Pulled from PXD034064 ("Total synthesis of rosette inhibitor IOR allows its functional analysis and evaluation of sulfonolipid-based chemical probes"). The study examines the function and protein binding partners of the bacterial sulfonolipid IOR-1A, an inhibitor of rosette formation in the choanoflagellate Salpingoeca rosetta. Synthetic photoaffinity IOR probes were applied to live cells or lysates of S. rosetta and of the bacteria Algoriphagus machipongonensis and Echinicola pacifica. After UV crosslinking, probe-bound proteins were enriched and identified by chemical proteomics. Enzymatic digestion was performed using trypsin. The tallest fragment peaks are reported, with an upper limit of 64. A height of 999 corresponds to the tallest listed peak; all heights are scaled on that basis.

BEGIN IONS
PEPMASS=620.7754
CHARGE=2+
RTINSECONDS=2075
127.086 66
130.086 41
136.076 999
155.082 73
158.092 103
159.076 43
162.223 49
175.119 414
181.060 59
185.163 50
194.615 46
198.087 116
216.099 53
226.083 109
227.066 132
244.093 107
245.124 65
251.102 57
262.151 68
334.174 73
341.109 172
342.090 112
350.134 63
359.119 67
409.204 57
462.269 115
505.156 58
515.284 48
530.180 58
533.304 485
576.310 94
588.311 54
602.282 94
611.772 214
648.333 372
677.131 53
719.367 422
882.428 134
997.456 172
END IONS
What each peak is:
| m/z | ion |
|---|---|
| 175.119 | y1 |
| 262.151 | y2 |
| 462.269 | y4 |
| 533.304 | y5 |
| 648.333 | y6 |
| 719.367 | y7 |
| 882.428 | y8 |
| 997.456 | y9 |
| 244.093 | b2 |
| 359.119 | b3 |
| 158.092 | y1-NH3 |
| 245.124 | y2-NH3 |
| 226.083 | b2-H2O |
| 227.066 | b2-NH3 |
| 341.109 | b3-H2O |
| 342.090 | b3-NH3 |
| 505.156 | b4-NH3 |
| 216.099 | a2 |
| 611.772 | prec-H2O^2 |
| 159.076 | AS internal |
| 350.134 | DYA internal |
| 136.076 | immonium Y |
Peptide call: QDDYADASISR
Estimated confidence: confident
Alternatives: none
Modified residues: none
Molecular formula: C50H77N15O22
Calculated mass: 1239.5368 Da
Share of listed intensity explained: 80%
Bonds covered: 8 of 10
Source protein: Vacuolar protein sorting-associated protein 11 homolog (PTSG_07434, F2UIP7)
Location: 279-289
Measured neutral mass: 1239.536 Da
Order taken from the database: Q1-D2, S8-I9